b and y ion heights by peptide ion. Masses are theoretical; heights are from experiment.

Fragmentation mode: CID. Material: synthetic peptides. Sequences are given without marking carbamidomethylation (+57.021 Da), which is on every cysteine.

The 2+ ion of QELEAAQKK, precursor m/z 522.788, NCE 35
- 147.11(16) [y1]
- 258.11(39) [b2]
- 275.21(52) [y2]
- 337.70(10) [y6 2+]
- 371.19(24) [b3]
- 394.24(22) [y7 2+]
- 403.27(510) [y3]
- 449.74(84) [b8 2+]
- 474.30(369) [y4]
- 500.24(177) [b4]
- 545.34(14) [y5]
- 571.27(14) [b5]
- 642.31(140) [b6]
- 674.38(12) [y6]
- 770.37(35) [b7]
- 787.47(8) [y7]
- 898.46(999) [b8]
- 916.51(526) [y8]

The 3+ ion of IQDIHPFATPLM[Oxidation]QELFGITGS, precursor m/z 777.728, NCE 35
- 242.15(34) [b2]
- 264.12(110) [y3]
- 357.18(96) [b3]
- 377.20(8) [y4]
- 426.22(113) [b7 2+]
- 434.22(100) [y5]
- 461.74(28) [b8 2+]
- 470.26(75) [b4]
- 512.27(274) [b9 2+]
- 560.79(34) [b10 2+]
- 581.29(132) [y6]
- 607.32(428) [b5]
- 617.33(297) [b11 2+]
- 690.85(398) [b12 2+]
- 694.38(139) [y7]
- 704.37(153) [b6]
- 754.88(538) [b13 2+]
- 823.42(97) [y8]
- 851.44(106) [b7]
- 875.95(300) [b15 2+]
- 922.48(305) [b8]
- 931.46(23) [y17 2+]
- 949.48(554) [b16 2+]
- 951.48(163) [y9]
- 988.00(50) [y18 2+]
- 1023.53(999) [b9]
- 1045.52(428) [y19 2+]
- 1098.51(126) [y10]
- 1113.57(178) [b20 2+]
- 1120.58(59) [b10]
- 1211.60(36) [y11]
- 1233.66(154) [b11]
- 1308.65(129) [y12]
- 1380.70(42) [b12]
- 1409.70(32) [y13]
- 1508.76(5) [b13]

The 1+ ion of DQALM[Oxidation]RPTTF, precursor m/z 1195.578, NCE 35
- 428.21(5) [b4]
- 465.23(8) [y4]
- 575.25(1) [b5]
- 621.34(11) [y5]
- 731.35(45) [b6]
- 768.37(11) [y6]
- 828.40(5) [b7]
- 881.45(5) [y7]
- 929.45(9) [b8]
- 952.49(17) [y8]
- 1030.50(69) [b9]
- 1080.55(999) [y9]

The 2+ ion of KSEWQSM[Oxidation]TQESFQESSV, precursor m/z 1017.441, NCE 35
- 292.15(4) [y3]
- 345.18(73) [b3]
- 421.19(41) [y4]
- 497.72(6) [b8 2+]
- 531.26(231) [b4]
- 549.25(136) [y5]
- 626.27(38) [b10 2+]
- 659.31(293) [b5]
- 696.32(185) [y6]
- 743.32(41) [b12 2+]
- 746.35(105) [b6]
- 783.35(229) [y7]
- 807.35(232) [b13 2+]
- 871.87(999) [b14 2+]
- 893.38(345) [b7]
- 912.39(276) [y8]
- 915.39(521) [b15 2+]
- 958.90(448) [b16 2+]
- 994.43(333) [b8]
- 1040.45(109) [y9]
- 1122.49(494) [b9]
- 1141.50(224) [y10]
- 1251.53(792) [b10]
- 1288.54(67) [y11]
- 1338.56(365) [b11]
- 1375.57(344) [y12]
- 1485.63(608) [b12]
- 1503.63(97) [y13]
- 1613.69(359) [b13]
- 1689.71(70) [y14]
- 1742.73(50) [b14]
- 1818.75(21) [y15]
- 1829.76(9) [b15]
- 1905.78(5) [y16]

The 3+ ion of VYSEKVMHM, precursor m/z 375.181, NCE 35
- 144.06(1) [y2 2+]
- 150.06(24) [y1]
- 259.12(24) [y4 2+]
- 263.14(115) [b2]
- 287.12(11) [y2]
- 304.16(7) [b5 2+]
- 323.16(21) [y5 2+]
- 350.17(9) [b3]
- 353.69(15) [b6 2+]
- 387.69(6) [y6 2+]
- 418.16(23) [y3]
- 419.21(5) [b7 2+]
- 431.20(999) [y7 2+]
- 479.21(22) [b4]
- 487.74(47) [b8 2+]
- 512.73(971) [y8 2+]
- 517.23(23) [y4]
- 607.31(7) [b5]
- 645.32(12) [y5]
- 706.38(1) [b6]
- 774.36(2) [y6]
- 837.42(1) [b7]
- 861.40(1) [y7]

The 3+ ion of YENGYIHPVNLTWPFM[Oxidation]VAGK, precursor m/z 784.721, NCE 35
- 261.14(16) [y5 2+]
- 275.17(11) [y3]
- 293.11(111) [b2]
- 334.68(20) [y6 2+]
- 374.24(19) [y4]
- 383.20(91) [y7 2+]
- 407.16(24) [b3]
- 439.20(31) [b7 2+]
- 464.18(39) [b4]
- 476.24(145) [y8 2+]
- 521.28(48) [y5]
- 526.77(51) [y9 2+]
- 537.26(59) [b9 2+]
- 583.31(49) [y10 2+]
- 594.28(62) [b10 2+]
- 627.24(50) [b5]
- 640.33(56) [y11 2+]
- 650.82(84) [b11 2+]
- 668.34(87) [y6]
- 701.34(229) [b12 2+]
- 738.39(57) [y13 2+]
- 740.33(115) [b6]
- 765.40(999) [y7]
- 794.38(45) [b13 2+]
- 806.92(101) [y14 2+]
- 863.46(145) [y15 2+]
- 877.38(50) [b7]
- 916.44(33) [b15 2+]
- 944.99(49) [y16 2+]
- 951.48(346) [y8]
- 973.50(197) [y17 2+]
- 974.44(57) [b8]
- 1030.52(849) [y18 2+]
- 1039.50(55) [b17 2+]
- 1052.52(299) [y9]
- 1073.51(28) [b9]
- 1075.01(150) [b18 2+]
- 1103.52(36) [b19 2+]
- 1165.61(13) [y10]
- 1187.55(38) [b10]
- 1279.65(29) [y11]
- 1300.63(24) [b11]
- 1378.72(2) [y12]
- 1401.68(85) [b12]
- 1475.77(11) [y13]
- 1587.76(66) [b13]

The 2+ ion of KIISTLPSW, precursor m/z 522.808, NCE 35
- 205.10(101) [y1]
- 242.19(16) [b2]
- 272.18(1) [b5 2+]
- 292.13(64) [y2]
- 355.27(213) [b3]
- 377.25(6) [b7 2+]
- 389.18(962) [y3]
- 420.76(7) [b8 2+]
- 442.30(54) [b4]
- 502.27(258) [y4]
- 543.35(238) [b5]
- 603.31(38) [y5]
- 656.43(999) [b6]
- 690.35(215) [y6]
- 753.49(61) [b7]
- 803.43(45) [y7]
- 840.52(224) [b8]
- 916.51(3) [y8]